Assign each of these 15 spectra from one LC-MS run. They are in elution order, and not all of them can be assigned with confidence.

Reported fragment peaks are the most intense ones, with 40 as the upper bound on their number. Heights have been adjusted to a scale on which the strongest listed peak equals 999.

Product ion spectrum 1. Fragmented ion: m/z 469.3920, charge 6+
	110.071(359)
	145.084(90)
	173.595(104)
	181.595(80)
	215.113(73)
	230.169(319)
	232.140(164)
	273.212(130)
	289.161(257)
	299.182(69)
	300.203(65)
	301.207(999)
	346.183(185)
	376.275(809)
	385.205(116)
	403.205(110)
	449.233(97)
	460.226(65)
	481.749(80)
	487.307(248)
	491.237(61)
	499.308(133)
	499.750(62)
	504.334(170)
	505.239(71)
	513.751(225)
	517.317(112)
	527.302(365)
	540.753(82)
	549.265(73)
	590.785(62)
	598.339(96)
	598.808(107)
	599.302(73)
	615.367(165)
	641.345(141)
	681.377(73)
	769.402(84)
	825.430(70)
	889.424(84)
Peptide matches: {"(+229.16)-VSTHDQELGHLNN(+0.98)HHSGGGSGGGGGGR": "45%", "(+229.16)-VSTHDQELGHLN(+0.98)NHHSGGGSGGGGGGR": "40%"}
Identified fragments for the leading candidate:
	110.071(359) [immonium H]
	145.084(90) [y3^2+]
	173.595(104) [y4^2+]
	181.595(80) [?]
	215.113(73) [y2-17]
	230.169(319) [tag ion]
	232.140(164) [y2]
	273.212(130) [?]
	289.161(257) [y3]
	299.182(69) [?]
	300.203(65) [?]
	301.207(999) [?]
	346.183(185) [y4]
	376.275(809) [?]
	385.205(116) [b5^2+]
	403.205(110) [y5]
	449.233(97) [b6^2+]
	460.226(65) [y6]
	481.749(80) [?]
	487.307(248) [?]
	491.237(61) [?]
	499.308(133) [b3-18]
	499.750(62) [?]
	504.334(170) [?]
	505.239(71) [b7-17^2+]
	513.751(225) [b7^2+]
	517.317(112) [b3]
	527.302(365) [?]
	540.753(82) [?]
	549.265(73) [?]
	590.785(62) [?]
	598.339(96) [?]
	598.808(107) [b9^2+]
	599.302(73) [?]
	615.367(165) [?]
	641.345(141) [?]
	681.377(73) [?]
	769.402(84) [b5]
	825.430(70) [?]
	889.424(84) [?]

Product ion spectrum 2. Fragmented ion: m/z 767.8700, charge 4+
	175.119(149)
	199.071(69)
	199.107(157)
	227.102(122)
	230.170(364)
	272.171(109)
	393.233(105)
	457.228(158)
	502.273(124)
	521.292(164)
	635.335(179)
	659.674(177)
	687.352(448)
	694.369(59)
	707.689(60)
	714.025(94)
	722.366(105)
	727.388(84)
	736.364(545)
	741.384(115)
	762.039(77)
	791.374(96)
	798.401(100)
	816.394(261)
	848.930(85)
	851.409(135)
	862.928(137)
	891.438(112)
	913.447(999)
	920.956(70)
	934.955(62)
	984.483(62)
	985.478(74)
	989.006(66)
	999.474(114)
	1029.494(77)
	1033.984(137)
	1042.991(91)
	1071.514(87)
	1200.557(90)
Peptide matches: {"(+229.16)-YQNSESGEK(+229.16)NEGSESAPEGQAQQR": "99%"}
Identified fragments:
	175.119(149) [y1]
	199.071(69) [?]
	199.107(157) [internal PE-28]
	227.102(122) [internal PE]
	230.170(364) [tag ion]
	272.171(109) [?]
	393.233(105) [b1]
	457.228(158) [y8^2+]
	502.273(124) [y4]
	521.292(164) [b2]
	635.335(179) [b3]
	659.674(177) [?]
	687.352(448) [y6]
	694.369(59) [a4]
	707.689(60) [?]
	714.025(94) [?]
	722.366(105) [b4]
	727.388(84) [?]
	736.364(545) [?]
	741.384(115) [b9^2+]
	762.039(77) [?]
	791.374(96) [?]
	798.401(100) [b10^2+]
	816.394(261) [y7]
	848.930(85) [?]
	851.409(135) [b5]
	862.928(137) [b11^2+]
	891.438(112) [b12^2+]
	913.447(999) [y8]
	920.956(70) [?]
	934.955(62) [b13^2+]
	984.483(62) [y9]
	985.478(74) [y9 13C]
	989.006(66) [?]
	999.474(114) [b14^2+]
	1029.494(77) [?]
	1033.984(137) [b15-18^2+]
	1042.991(91) [b15^2+]
	1071.514(87) [y10]
	1200.557(90) [y11]

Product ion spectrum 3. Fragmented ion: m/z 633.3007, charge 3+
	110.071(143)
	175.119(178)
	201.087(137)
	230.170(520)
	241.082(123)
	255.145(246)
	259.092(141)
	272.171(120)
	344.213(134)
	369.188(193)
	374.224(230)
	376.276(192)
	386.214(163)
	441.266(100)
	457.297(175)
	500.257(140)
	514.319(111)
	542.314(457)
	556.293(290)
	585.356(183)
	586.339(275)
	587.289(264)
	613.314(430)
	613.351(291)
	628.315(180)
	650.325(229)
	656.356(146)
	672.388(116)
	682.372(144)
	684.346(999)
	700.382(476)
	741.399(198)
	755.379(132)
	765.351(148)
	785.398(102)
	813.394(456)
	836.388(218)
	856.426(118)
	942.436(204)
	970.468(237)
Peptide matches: {"(+229.16)-GPGDGAEEAEAPSGGPGGR selected as M+1": "99%"}
Identified fragments:
	110.071(143) [?]
	175.119(178) [y1]
	201.087(137) [?]
	230.170(520) [tag ion]
	241.082(123) [?]
	255.145(246) [?]
	259.092(141) [?]
	272.171(120) [?]
	344.213(134) [?]
	369.188(193) [y4-17]
	374.224(230) [?]
	376.276(192) [?]
	386.214(163) [y4]
	441.266(100) [b3]
	457.297(175) [?]
	500.257(140) [y6]
	514.319(111) [?]
	542.314(457) [?]
	556.293(290) [b4]
	585.356(183) [?]
	586.339(275) [?]
	587.289(264) [y7]
	613.314(430) [b5]
	613.351(291) [?]
	628.315(180) [?]
	650.325(229) [?]
	656.356(146) [a6]
	672.388(116) [?]
	682.372(144) [?]
	684.346(999) [b6]
	700.382(476) [?]
	741.399(198) [?]
	755.379(132) [y9]
	765.351(148) [?]
	785.398(102) [a7]
	813.394(456) [b7]
	836.388(218) [?]
	856.426(118) [?]
	942.436(204) [b8]
	970.468(237) [?]

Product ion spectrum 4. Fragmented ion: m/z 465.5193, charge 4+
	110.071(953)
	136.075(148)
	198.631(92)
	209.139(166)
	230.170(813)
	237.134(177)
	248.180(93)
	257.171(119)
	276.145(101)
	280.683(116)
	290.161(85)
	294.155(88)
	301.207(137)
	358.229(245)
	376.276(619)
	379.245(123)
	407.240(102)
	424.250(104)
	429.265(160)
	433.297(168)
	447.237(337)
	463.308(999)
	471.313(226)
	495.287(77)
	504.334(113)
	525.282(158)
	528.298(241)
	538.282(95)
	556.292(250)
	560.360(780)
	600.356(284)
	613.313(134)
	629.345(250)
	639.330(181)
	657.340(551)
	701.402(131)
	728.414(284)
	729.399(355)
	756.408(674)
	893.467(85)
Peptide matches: {"(+229.16)-AN(-17.03)GTTVHVGIHPSK(+229.16)": "70%"}
Identified fragments:
	110.071(953) [immonium H]
	136.075(148) [?]
	198.631(92) [?]
	209.139(166) [internal VH-28]
	230.170(813) [tag ion]
	237.134(177) [internal VH]
	248.180(93) [?]
	257.171(119) [?]
	276.145(101) [?]
	280.683(116) [y3^2+]
	290.161(85) [?]
	294.155(88) [internal HVG]
	301.207(137) [b1]
	358.229(245) [?]
	376.276(619) [y1]
	379.245(123) [?]
	407.240(102) [internal HVGI]
	424.250(104) [?]
	429.265(160) [?]
	433.297(168) [?]
	447.237(337) [b7^2+]
	463.308(999) [y2]
	471.313(226) [?]
	495.287(77) [?]
	504.334(113) [?]
	525.282(158) [b9^2+]
	528.298(241) [a4]
	538.282(95) [b4-18]
	556.292(250) [b4]
	560.360(780) [y3]
	600.356(284) [?]
	613.313(134) [?]
	629.345(250) [a5]
	639.330(181) [b5-18]
	657.340(551) [b5]
	701.402(131) [?]
	728.414(284) [a6]
	729.399(355) [?]
	756.408(674) [b6]
	893.467(85) [b7]

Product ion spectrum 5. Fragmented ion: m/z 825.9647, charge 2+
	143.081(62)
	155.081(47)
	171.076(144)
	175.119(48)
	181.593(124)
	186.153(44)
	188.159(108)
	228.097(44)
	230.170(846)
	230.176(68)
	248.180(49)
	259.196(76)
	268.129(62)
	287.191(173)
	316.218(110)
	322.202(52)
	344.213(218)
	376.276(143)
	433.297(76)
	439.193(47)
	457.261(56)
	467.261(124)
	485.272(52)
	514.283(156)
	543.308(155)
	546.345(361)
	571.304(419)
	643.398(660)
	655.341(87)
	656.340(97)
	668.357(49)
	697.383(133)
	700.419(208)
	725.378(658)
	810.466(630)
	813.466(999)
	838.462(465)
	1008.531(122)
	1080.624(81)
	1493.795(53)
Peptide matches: {"(+229.16)-GGP(+15.99)GGPGLP(+15.99)GPP(+15.99)GK(+229.16)": "75%"}
Identified fragments:
	143.081(62) [internal GP(+15.99)-28]
	155.081(47) [internal GP]
	171.076(144) [internal GP(+15.99)]
	175.119(48) [?]
	181.593(124) [?]
	186.153(44) [?]
	188.159(108) [?]
	228.097(44) [internal GP(+15.99)G]
	230.170(846) [tag ion]
	230.176(68) [?]
	248.180(49) [?]
	259.196(76) [a1]
	268.129(62) [internal P(+15.99)GP]
	287.191(173) [b1]
	316.218(110) [a2]
	322.202(52) [?]
	344.213(218) [b2]
	376.276(143) [y1]
	433.297(76) [y2]
	439.193(47) [?]
	457.261(56) [b3]
	467.261(124) [?]
	485.272(52) [?]
	514.283(156) [b4]
	543.308(155) [a5]
	546.345(361) [y3]
	571.304(419) [b5]
	643.398(660) [y4]
	655.341(87) [?]
	656.340(97) [?]
	668.357(49) [b6]
	697.383(133) [a7]
	700.419(208) [y5]
	725.378(658) [b7]
	810.466(630) [a8]
	813.466(999) [y6]
	838.462(465) [b8]
	1008.531(122) [b10]
	1080.624(81) [y9]
	1493.795(53) [?]

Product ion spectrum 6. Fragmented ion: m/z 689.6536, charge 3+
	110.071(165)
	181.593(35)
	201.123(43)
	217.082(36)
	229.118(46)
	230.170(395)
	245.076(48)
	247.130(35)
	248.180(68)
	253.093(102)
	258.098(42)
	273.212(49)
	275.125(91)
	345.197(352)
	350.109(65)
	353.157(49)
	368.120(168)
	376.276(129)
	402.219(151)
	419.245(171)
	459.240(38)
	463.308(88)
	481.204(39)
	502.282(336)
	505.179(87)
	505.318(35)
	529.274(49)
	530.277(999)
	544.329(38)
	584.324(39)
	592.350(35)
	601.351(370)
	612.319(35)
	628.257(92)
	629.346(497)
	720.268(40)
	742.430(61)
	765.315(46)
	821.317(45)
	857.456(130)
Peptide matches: {"(+229.16)-DGQVIN(+0.98)ETSQHHDDLE": "98%"}
Identified fragments:
	110.071(165) [immonium H]
	181.593(35) [?]
	201.123(43) [internal IN(+0.98)-28]
	217.082(36) [internal N(+0.98)E-28]
	229.118(46) [internal IN(+0.98)]
	230.170(395) [tag ion]
	245.076(48) [internal N(+0.98)E]
	247.130(35) [internal HH-28]
	248.180(68) [?]
	253.093(102) [internal HD]
	258.098(42) [?]
	273.212(49) [?]
	275.125(91) [internal HH]
	345.197(352) [b1]
	350.109(65) [?]
	353.157(49) [internal SQH]
	368.120(168) [internal HDD]
	376.276(129) [?]
	402.219(151) [b2]
	419.245(171) [?]
	459.240(38) [?]
	463.308(88) [?]
	481.204(39) [internal HDDL]
	502.282(336) [a3]
	505.179(87) [internal HHDD]
	505.318(35) [?]
	529.274(49) [?]
	530.277(999) [b3]
	544.329(38) [?]
	584.324(39) [?]
	592.350(35) [?]
	601.351(370) [a4]
	612.319(35) [b4-17]
	628.257(92) [y5]
	629.346(497) [b4]
	720.268(40) [?]
	742.430(61) [b5]
	765.315(46) [y6]
	821.317(45) [?]
	857.456(130) [b6]

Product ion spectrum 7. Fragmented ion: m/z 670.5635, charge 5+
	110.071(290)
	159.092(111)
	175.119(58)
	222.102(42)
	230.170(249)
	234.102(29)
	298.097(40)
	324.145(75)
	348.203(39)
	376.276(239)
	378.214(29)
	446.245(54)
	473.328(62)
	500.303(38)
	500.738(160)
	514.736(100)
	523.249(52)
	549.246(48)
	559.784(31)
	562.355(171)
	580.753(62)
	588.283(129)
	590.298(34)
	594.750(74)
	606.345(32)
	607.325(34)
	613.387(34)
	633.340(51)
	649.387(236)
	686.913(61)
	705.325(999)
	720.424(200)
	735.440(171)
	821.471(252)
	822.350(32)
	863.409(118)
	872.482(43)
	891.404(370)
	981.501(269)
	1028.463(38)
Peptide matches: {"(+229.16)-ENDM(+15.99)SPSNNVVPIHVPPTTENK(+229.16)PK(+229.16) selected as M+1": "85%"}
Identified fragments:
	110.071(290) [immonium H]
	159.092(111) [?]
	175.119(58) [?]
	222.102(42) [?]
	230.170(249) [tag ion]
	234.102(29) [?]
	298.097(40) [?]
	324.145(75) [?]
	348.203(39) [?]
	376.276(239) [y1]
	378.214(29) [?]
	446.245(54) [?]
	473.328(62) [y2]
	500.303(38) [?]
	500.738(160) [?]
	514.736(100) [?]
	523.249(52) [?]
	549.246(48) [?]
	559.784(31) [?]
	562.355(171) [?]
	580.753(62) [?]
	588.283(129) [b3]
	590.298(34) [?]
	594.750(74) [?]
	606.345(32) [?]
	607.325(34) [?]
	613.387(34) [?]
	633.340(51) [?]
	649.387(236) [?]
	686.913(61) [y8^2+]
	705.325(999) [?]
	720.424(200) [?]
	735.440(171) [y9^2+]
	821.471(252) [?]
	822.350(32) [b5]
	863.409(118) [?]
	872.482(43) [?]
	891.404(370) [?]
	981.501(269) [?]
	1028.463(38) [?]

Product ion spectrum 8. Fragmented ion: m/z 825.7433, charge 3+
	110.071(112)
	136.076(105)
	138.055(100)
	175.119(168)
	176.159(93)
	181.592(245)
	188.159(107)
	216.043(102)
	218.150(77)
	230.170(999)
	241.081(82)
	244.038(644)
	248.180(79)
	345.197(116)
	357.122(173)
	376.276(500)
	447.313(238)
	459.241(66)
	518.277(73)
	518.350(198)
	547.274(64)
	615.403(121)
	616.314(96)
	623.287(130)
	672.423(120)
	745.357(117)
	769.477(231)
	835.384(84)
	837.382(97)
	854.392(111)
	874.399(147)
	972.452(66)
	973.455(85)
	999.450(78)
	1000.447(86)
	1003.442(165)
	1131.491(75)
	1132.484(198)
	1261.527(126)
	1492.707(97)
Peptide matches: {"(+229.16)-EEQEEEEEGSWRLGAGPRR selected as M+2": "85%"}
Identified fragments:
	110.071(112) [?]
	136.076(105) [?]
	138.055(100) [?]
	175.119(168) [y1]
	176.159(93) [?]
	181.592(245) [?]
	188.159(107) [?]
	216.043(102) [?]
	218.150(77) [?]
	230.170(999) [tag ion]
	241.081(82) [?]
	244.038(644) [?]
	248.180(79) [?]
	345.197(116) [?]
	357.122(173) [?]
	376.276(500) [?]
	447.313(238) [?]
	459.241(66) [?]
	518.277(73) [?]
	518.350(198) [?]
	547.274(64) [?]
	615.403(121) [?]
	616.314(96) [b3]
	623.287(130) [?]
	672.423(120) [?]
	745.357(117) [b4]
	769.477(231) [?]
	835.384(84) [?]
	837.382(97) [?]
	854.392(111) [?]
	874.399(147) [b5]
	972.452(66) [?]
	973.455(85) [?]
	999.450(78) [?]
	1000.447(86) [?]
	1003.442(165) [b6]
	1131.491(75) [?]
	1132.484(198) [b7]
	1261.527(126) [b8]
	1492.707(97) [?]

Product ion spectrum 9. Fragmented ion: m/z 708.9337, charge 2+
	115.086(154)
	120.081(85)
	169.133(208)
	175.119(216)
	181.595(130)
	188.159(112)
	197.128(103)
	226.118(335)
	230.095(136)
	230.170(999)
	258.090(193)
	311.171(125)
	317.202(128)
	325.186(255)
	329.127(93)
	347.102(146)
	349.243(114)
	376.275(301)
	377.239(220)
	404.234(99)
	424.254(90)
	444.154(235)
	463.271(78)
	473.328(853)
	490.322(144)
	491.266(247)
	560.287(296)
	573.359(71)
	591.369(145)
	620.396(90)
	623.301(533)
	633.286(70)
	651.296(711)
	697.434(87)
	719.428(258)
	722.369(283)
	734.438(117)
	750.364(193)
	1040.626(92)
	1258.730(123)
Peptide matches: {"(+229.16)-FLTQPQVVVR selected as M+1": "99%"}
Identified fragments:
	115.086(154) [?]
	120.081(85) [immonium F]
	169.133(208) [?]
	175.119(216) [y1]
	181.595(130) [?]
	188.159(112) [?]
	197.128(103) [?]
	226.118(335) [?]
	230.095(136) [?]
	230.170(999) [tag ion]
	258.090(193) [?]
	311.171(125) [?]
	317.202(128) [?]
	325.186(255) [?]
	329.127(93) [?]
	347.102(146) [?]
	349.243(114) [a1]
	376.275(301) [?]
	377.239(220) [b1]
	404.234(99) [?]
	424.254(90) [?]
	444.154(235) [?]
	463.271(78) [?]
	473.328(853) [?]
	490.322(144) [b2]
	491.266(247) [?]
	560.287(296) [?]
	573.359(71) [b3-18]
	591.369(145) [b3]
	620.396(90) [?]
	623.301(533) [?]
	633.286(70) [?]
	651.296(711) [?]
	697.434(87) [y6]
	719.428(258) [b4]
	722.369(283) [?]
	734.438(117) [?]
	750.364(193) [?]
	1040.626(92) [?]
	1258.730(123) [?]

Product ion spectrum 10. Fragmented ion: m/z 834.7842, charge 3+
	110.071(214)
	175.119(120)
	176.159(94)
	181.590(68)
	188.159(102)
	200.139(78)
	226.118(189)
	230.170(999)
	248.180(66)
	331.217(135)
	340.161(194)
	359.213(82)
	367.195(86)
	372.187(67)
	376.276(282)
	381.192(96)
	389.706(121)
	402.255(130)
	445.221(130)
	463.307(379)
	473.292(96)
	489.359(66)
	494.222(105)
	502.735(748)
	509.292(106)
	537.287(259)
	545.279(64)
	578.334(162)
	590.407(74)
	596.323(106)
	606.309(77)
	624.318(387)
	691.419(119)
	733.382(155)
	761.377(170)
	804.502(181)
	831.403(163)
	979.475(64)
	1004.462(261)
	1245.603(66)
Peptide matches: {"(+229.16)-SGYSHQDLQPQNILIDSK(+229.16) selected as M+1": "95%"}
Identified fragments:
	110.071(214) [immonium H]
	175.119(120) [?]
	176.159(94) [?]
	181.590(68) [?]
	188.159(102) [?]
	200.139(78) [?]
	226.118(189) [internal QP]
	230.170(999) [tag ion]
	248.180(66) [?]
	331.217(135) [?]
	340.161(194) [internal PQN]
	359.213(82) [?]
	367.195(86) [?]
	372.187(67) [b5-18^2+]
	376.276(282) [y1]
	381.192(96) [b5^2+]
	389.706(121) [?]
	402.255(130) [?]
	445.221(130) [b6^2+]
	463.307(379) [y2]
	473.292(96) [?]
	489.359(66) [?]
	494.222(105) [b7-17^2+]
	502.735(748) [b7^2+]
	509.292(106) [a3]
	537.287(259) [b3]
	545.279(64) [?]
	578.334(162) [y3]
	590.407(74) [?]
	596.323(106) [a4]
	606.309(77) [b4-18]
	624.318(387) [b4]
	691.419(119) [y4]
	733.382(155) [a5]
	761.377(170) [b5]
	804.502(181) [y5]
	831.403(163) [?]
	979.475(64) [?]
	1004.462(261) [b7]
	1245.603(66) [b9]

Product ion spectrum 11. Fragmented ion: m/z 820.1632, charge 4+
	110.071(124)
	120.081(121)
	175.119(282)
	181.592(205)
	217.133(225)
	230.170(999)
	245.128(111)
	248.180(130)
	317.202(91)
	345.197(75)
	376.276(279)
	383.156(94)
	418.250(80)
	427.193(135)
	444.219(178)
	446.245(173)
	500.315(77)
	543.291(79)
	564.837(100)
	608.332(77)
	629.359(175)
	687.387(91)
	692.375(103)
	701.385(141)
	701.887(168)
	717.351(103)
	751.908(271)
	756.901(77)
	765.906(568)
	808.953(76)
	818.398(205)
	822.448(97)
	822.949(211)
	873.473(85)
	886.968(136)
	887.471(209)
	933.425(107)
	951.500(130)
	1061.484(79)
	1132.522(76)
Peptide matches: {"(+229.16)-SEPVK(+229.16)EEGSELEQPFAQDTSSVGPDR selected as M+1": "99%"}
Identified fragments:
	110.071(124) [?]
	120.081(121) [immonium F]
	175.119(282) [y1]
	181.592(205) [?]
	217.133(225) [internal PF-28]
	230.170(999) [tag ion]
	245.128(111) [internal PF]
	248.180(130) [?]
	317.202(91) [b1]
	345.197(75) [?]
	376.276(279) [?]
	383.156(94) [?]
	418.250(80) [a2]
	427.193(135) [y4-17]
	444.219(178) [y4]
	446.245(173) [b2]
	500.315(77) [b5^2+]
	543.291(79) [?]
	564.837(100) [b6^2+]
	608.332(77) [?]
	629.359(175) [b7^2+]
	687.387(91) [?]
	692.375(103) [b9-18^2+]
	701.385(141) [b9^2+]
	701.887(168) [b9^2+ 13C]
	717.351(103) [y7]
	751.908(271) [?]
	756.901(77) [b10-18^2+]
	765.906(568) [b10^2+]
	808.953(76) [?]
	818.398(205) [y8]
	822.448(97) [b11^2+]
	822.949(211) [b11^2+ 13C]
	873.473(85) [?]
	886.968(136) [b12^2+]
	887.471(209) [b12^2+ 13C]
	933.425(107) [y9]
	951.500(130) [?]
	1061.484(79) [y10]
	1132.522(76) [y11]

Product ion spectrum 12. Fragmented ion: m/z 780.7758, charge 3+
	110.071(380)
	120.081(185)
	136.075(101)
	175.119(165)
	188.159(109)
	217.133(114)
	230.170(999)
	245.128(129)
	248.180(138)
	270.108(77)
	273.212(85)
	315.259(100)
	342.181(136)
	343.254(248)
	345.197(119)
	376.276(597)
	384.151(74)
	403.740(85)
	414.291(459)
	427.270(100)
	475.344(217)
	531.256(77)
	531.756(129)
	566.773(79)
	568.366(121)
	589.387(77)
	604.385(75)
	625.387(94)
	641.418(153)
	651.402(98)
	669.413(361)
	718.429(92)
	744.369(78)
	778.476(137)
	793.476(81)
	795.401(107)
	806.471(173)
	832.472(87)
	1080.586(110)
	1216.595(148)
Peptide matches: {"(+229.16)-LAPGTHPPFITFNNEVK(+229.16)": "99%"}
Identified fragments:
	110.071(380) [immonium H]
	120.081(185) [immonium F]
	136.075(101) [?]
	175.119(165) [?]
	188.159(109) [?]
	217.133(114) [internal PF-28]
	230.170(999) [tag ion]
	245.128(129) [internal PF]
	248.180(138) [?]
	270.108(77) [?]
	273.212(85) [?]
	315.259(100) [a1]
	342.181(136) [internal PPF]
	343.254(248) [b1]
	345.197(119) [?]
	376.276(597) [y1]
	384.151(74) [?]
	403.740(85) [b6^2+]
	414.291(459) [b2]
	427.270(100) [?]
	475.344(217) [y2]
	531.256(77) [?]
	531.756(129) [?]
	566.773(79) [?]
	568.366(121) [b4]
	589.387(77) [?]
	604.385(75) [y3]
	625.387(94) [?]
	641.418(153) [a5]
	651.402(98) [b5-18]
	669.413(361) [b5]
	718.429(92) [y4]
	744.369(78) [?]
	778.476(137) [a6]
	793.476(81) [?]
	795.401(107) [?]
	806.471(173) [b6]
	832.472(87) [y5]
	1080.586(110) [y7]
	1216.595(148) [?]

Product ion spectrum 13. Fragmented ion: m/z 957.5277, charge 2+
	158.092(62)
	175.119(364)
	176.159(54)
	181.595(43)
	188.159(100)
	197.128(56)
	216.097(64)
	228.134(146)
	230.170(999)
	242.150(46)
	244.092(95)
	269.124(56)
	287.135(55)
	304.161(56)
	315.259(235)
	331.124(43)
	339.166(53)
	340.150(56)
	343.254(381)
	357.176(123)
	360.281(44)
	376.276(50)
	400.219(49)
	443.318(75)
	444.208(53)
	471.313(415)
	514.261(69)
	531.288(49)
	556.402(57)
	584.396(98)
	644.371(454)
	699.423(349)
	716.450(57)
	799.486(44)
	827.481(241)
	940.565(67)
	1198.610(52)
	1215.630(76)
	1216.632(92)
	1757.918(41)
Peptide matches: {"(+229.16)-LQIDQINTDLNLER": "99%"}
Identified fragments:
	158.092(62) [y1-17]
	175.119(364) [y1]
	176.159(54) [?]
	181.595(43) [?]
	188.159(100) [?]
	197.128(56) [?]
	216.097(64) [internal NT]
	228.134(146) [internal IN]
	230.170(999) [tag ion]
	242.150(46) [internal QI]
	244.092(95) [internal DQ]
	269.124(56) [?]
	287.135(55) [y2-17]
	304.161(56) [y2]
	315.259(235) [a1]
	331.124(43) [internal NTD]
	339.166(53) [?]
	340.150(56) [?]
	343.254(381) [b1]
	357.176(123) [internal QID]
	360.281(44) [?]
	376.276(50) [?]
	400.219(49) [y3-17]
	443.318(75) [a2]
	444.208(53) [internal INTD]
	471.313(415) [b2]
	514.261(69) [y4-17]
	531.288(49) [y4]
	556.402(57) [a3]
	584.396(98) [b3]
	644.371(454) [y5]
	699.423(349) [b4]
	716.450(57) [?]
	799.486(44) [a5]
	827.481(241) [b5]
	940.565(67) [b6]
	1198.610(52) [y10-17]
	1215.630(76) [y10]
	1216.632(92) [y10 13C]
	1757.918(41) [?]

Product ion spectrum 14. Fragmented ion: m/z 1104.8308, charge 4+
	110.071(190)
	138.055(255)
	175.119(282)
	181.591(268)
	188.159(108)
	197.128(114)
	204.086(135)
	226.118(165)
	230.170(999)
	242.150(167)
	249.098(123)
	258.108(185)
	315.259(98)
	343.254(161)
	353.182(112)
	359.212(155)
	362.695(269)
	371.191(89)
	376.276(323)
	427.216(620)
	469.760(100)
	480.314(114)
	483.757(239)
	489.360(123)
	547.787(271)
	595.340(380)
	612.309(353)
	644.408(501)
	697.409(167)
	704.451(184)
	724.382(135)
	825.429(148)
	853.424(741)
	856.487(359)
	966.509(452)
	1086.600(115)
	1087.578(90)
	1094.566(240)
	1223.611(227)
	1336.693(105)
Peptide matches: {"(+229.16)-LHDEEIQELQAQIQEQHVQIDM(+15.99)DVSK(+229.16)PDLTAALR selected as M+1": "90%"}
Identified fragments:
	110.071(190) [immonium H]
	138.055(255) [?]
	175.119(282) [y1]
	181.591(268) [?]
	188.159(108) [?]
	197.128(114) [?]
	204.086(135) [?]
	226.118(165) [?]
	230.170(999) [tag ion]
	242.150(167) [internal IQ]
	249.098(123) [?]
	258.108(185) [internal QE]
	315.259(98) [a1]
	343.254(161) [b1]
	353.182(112) [internal EIQ-18]
	359.212(155) [?]
	362.695(269) [b4^2+]
	371.191(89) [internal EIQ]
	376.276(323) [?]
	427.216(620) [b5^2+]
	469.760(100) [?]
	480.314(114) [b2]
	483.757(239) [b6^2+]
	489.360(123) [?]
	547.787(271) [b7^2+]
	595.340(380) [b3]
	612.309(353) [b8^2+]
	644.408(501) [y6]
	697.409(167) [?]
	704.451(184) [?]
	724.382(135) [b4]
	825.429(148) [a5]
	853.424(741) [b5]
	856.487(359) [y8]
	966.509(452) [b6]
	1086.600(115) [?]
	1087.578(90) [?]
	1094.566(240) [b7]
	1223.611(227) [b8]
	1336.693(105) [b9]

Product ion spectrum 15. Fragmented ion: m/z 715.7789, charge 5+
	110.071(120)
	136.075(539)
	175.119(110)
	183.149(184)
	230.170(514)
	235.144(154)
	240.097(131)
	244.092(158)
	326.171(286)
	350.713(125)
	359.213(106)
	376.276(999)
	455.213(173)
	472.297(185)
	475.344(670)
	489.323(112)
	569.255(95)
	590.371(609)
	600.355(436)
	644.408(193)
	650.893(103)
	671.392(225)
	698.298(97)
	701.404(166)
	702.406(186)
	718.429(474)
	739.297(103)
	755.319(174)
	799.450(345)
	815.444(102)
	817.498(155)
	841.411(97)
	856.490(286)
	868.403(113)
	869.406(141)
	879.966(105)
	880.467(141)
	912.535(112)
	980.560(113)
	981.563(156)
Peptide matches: {"(+229.16)-ELQAQLQEQQVQVEM(+15.99)DMSK(+229.16)PDLTAALR selected as M+1": "45%", "(+229.16)-ELQAQLQEQQVQVEMDM(+15.99)SK(+229.16)PDLTAALR selected as M+1": "40%"}
Identified fragments for the leading candidate:
	110.071(120) [?]
	136.075(539) [?]
	175.119(110) [y1]
	183.149(184) [?]
	230.170(514) [tag ion]
	235.144(154) [?]
	240.097(131) [?]
	244.092(158) [?]
	326.171(286) [internal PDL]
	350.713(125) [?]
	359.213(106) [b1]
	376.276(999) [?]
	455.213(173) [?]
	472.297(185) [b2]
	475.344(670) [?]
	489.323(112) [?]
	569.255(95) [?]
	590.371(609) [?]
	600.355(436) [b3]
	644.408(193) [y6]
	650.893(103) [y10^2+]
	671.392(225) [b4]
	698.298(97) [?]
	701.404(166) [?]
	702.406(186) [?]
	718.429(474) [?]
	739.297(103) [?]
	755.319(174) [?]
	799.450(345) [b5]
	815.444(102) [?]
	817.498(155) [?]
	841.411(97) [?]
	856.490(286) [y8]
	868.403(113) [?]
	869.406(141) [?]
	879.966(105) [?]
	880.467(141) [?]
	912.535(112) [b6]
	980.560(113) [?]
	981.563(156) [?]

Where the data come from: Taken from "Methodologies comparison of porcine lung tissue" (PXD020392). The sample was taken from Sus scrofa domesticus. Lung proteins extracted by boiling in SDS/NP-40 lysis buffer, BCA and in-gel quantitation, TMT 11-plex labelling, peptide fractionation, Orbitrap LC-MS with MS2, SPS-MS3 or RTS-MS3 acquisition. Experimental condition: material: lung tissue; tmt mix: control and hydrogen sulfide inhalation lung samples; fraction: fraction 4. Proteins were digested with trypsin. These are HCD spectra acquired on Orbitrap Fusion Lumos.